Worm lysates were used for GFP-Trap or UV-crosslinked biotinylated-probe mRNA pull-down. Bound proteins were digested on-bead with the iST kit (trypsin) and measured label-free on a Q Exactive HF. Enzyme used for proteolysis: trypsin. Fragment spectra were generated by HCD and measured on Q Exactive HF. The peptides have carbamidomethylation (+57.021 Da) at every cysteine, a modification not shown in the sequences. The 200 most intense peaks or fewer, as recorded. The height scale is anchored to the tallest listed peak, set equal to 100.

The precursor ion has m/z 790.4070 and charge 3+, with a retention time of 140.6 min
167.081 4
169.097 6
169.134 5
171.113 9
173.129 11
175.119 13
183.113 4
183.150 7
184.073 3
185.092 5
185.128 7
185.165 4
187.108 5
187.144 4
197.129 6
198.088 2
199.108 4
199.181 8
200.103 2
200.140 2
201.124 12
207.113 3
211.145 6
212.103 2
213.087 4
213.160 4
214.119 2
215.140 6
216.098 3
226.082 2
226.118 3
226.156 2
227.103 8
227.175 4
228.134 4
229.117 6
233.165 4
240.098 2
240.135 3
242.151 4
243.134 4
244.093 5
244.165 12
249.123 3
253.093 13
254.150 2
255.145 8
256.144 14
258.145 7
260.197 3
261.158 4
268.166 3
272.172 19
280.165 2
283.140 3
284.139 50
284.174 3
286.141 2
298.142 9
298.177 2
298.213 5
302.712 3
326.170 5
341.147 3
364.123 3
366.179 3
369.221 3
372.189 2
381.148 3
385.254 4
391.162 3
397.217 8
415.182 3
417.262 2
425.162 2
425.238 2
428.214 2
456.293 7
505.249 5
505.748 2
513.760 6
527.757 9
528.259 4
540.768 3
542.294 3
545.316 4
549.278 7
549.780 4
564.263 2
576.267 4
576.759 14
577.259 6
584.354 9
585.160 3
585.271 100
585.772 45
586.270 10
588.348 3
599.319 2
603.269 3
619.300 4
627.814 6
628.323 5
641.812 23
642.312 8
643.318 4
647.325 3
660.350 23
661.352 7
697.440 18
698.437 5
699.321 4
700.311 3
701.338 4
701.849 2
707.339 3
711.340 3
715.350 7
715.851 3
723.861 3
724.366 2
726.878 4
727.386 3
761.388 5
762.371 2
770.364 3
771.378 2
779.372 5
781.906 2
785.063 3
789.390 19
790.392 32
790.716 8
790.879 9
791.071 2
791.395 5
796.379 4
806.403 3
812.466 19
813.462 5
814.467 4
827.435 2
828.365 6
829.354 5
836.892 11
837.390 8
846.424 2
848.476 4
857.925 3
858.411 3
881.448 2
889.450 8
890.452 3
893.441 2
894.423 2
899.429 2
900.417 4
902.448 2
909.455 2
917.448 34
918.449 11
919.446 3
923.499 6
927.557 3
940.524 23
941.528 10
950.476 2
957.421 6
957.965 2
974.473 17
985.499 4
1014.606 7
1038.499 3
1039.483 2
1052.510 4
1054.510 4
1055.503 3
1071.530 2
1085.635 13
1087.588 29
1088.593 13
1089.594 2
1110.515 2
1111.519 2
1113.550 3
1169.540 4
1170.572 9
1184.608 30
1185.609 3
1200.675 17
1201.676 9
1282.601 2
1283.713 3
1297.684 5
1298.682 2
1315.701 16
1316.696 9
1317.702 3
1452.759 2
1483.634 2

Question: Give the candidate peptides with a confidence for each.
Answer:
* RLFQDEQHDLFQDLQALPR: 99%

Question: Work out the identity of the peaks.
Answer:
- 175.119: y1+
- 183.150: LP-CO internal
- 185.128: AL internal
- 200.103: QA internal
- 201.124: DL-CO internal
- 211.145: LP internal
- 216.098: QD-CO internal
- 229.117: DL internal
- 233.165: LF-CO internal
- 242.151: LQ internal
- 244.093: QD internal
- 253.093: HD internal
- 255.145: y2-NH3+
- 261.158: LF internal
- 272.172: y2+
- 366.179: HDL internal
- 385.254: y3+
- 391.162: FQD internal
- 417.262: b3+
- 428.214: DLQA internal
- 456.293: y4+
- 527.757: b8++
- 528.259: b8++ isotope
- 545.316: b4+
- 576.267: b9-H2O++
- 576.759: b9-NH3++
- 577.259: b9-NH3++ isotope
- 584.354: y5+
- 585.271: b9++
- 585.772: b9++ isotope
- 586.270: b9++ 2nd isotope
- 641.812: b10++
- 642.312: b10++ isotope
- 660.350: b5+
- 661.352: b5+ isotope
- 697.440: y6+
- 715.350: b11++
- 715.851: b11++ isotope
- 726.878: y12++
- 727.386: y12++ isotope
- 770.364: b12-H2O++
- 771.378: b6-H2O+
- 779.372: b12++
- 781.906: y13-H2O++
- 812.466: y7+
- 828.365: b13-NH3++
- 836.892: b13++
- 837.390: b13++ isotope
- 846.424: y14-H2O++
- 889.450: a7+
- 890.452: a7+ isotope
- 893.441: b14++
- 899.429: b7-H2O+
- 900.417: b7-NH3+
- 917.448: b7+
- 918.449: b7+ isotope
- 919.446: b7+ 2nd isotope
- 923.499: y8-NH3+
- 940.524: y8+
- 941.528: y8+ isotope
- 1054.510: b8+
- 1087.588: y9+
- 1088.593: y9+ isotope
- 1089.594: y9+ 2nd isotope
- 1169.540: b9+
- 1200.675: y10+
- 1201.676: y10+ isotope
- 1282.601: b10+
- 1297.684: y11-H2O+
- 1298.682: y11-H2O+ isotope
- 1315.701: y11+
- 1316.696: y11+ isotope
- 1317.702: y11+ 2nd isotope
- 1452.759: y12+

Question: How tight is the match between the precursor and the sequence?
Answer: The error is +2.9 ppm, given a calculated m/z of 790.4047.

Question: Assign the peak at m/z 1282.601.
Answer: m/z: 1282.601 | Ion: b10+ | Description: the first 10 residues (RLFQDEQHDL), charge 1+

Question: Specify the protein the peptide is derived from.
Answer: Receptor-mediated endocytosis 1 isoform II (Q7KFZ3, Caenorhabditis elegans), residues 549 to 567; it is shared, with other genes numbering 1.

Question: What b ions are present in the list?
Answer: b3, b4, b5, b7, b8, b9, b10, b11, b12, b13 and b14.